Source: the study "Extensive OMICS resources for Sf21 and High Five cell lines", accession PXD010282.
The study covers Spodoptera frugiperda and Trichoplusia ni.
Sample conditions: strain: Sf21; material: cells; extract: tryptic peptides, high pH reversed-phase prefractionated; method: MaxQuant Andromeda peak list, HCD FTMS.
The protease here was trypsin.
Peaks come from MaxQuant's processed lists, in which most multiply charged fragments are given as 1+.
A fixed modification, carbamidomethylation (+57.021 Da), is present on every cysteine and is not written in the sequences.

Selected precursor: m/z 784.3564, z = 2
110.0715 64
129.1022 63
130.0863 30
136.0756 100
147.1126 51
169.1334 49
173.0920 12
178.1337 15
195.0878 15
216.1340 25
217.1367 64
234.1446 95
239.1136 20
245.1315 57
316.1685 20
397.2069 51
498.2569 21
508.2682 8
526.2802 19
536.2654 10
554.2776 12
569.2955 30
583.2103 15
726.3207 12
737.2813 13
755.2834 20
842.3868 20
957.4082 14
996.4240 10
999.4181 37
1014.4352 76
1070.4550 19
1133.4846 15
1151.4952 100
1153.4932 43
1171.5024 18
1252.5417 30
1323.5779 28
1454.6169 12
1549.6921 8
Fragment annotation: {"110.0715": "H immonium", "129.1022": "y1-18", "130.0863": "y1-17", "136.0756": "Y immonium", "147.1126": "y1", "173.0920": "int. AT", "195.0878": "int. HG", "216.1340": "y2-18", "217.1367": "a2", "234.1446": "y2", "239.1136": "int. TH", "245.1315": "b2", "316.1685": "b3", "397.2069": "y3", "498.2569": "y4", "526.2802": "a5", "536.2654": "b5-18", "554.2776": "b5", "569.2955": "y5", "726.3207": "b7", "842.3868": "y8", "957.4082": "y9", "996.4240": "y10-18", "999.4181": "b10", "1014.4352": "y10", "1070.4550": "b11", "1133.4846": "y11-18", "1151.4952": "y11", "1153.4932": "b12-18", "1171.5024": "b12", "1252.5417": "y12", "1323.5779": "y13", "1454.6169": "y14"}
Interpretation: LMATHGDSADATYSK
Certainty: 99%
Lower-ranked matches: nothing close
Modified residues: none; Formula: C65H102N18O25S; Bond coverage: 12 of 14; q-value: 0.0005; Protein's organism: Spodoptera frugiperda; Order not fixed by the main ion series: S8-D10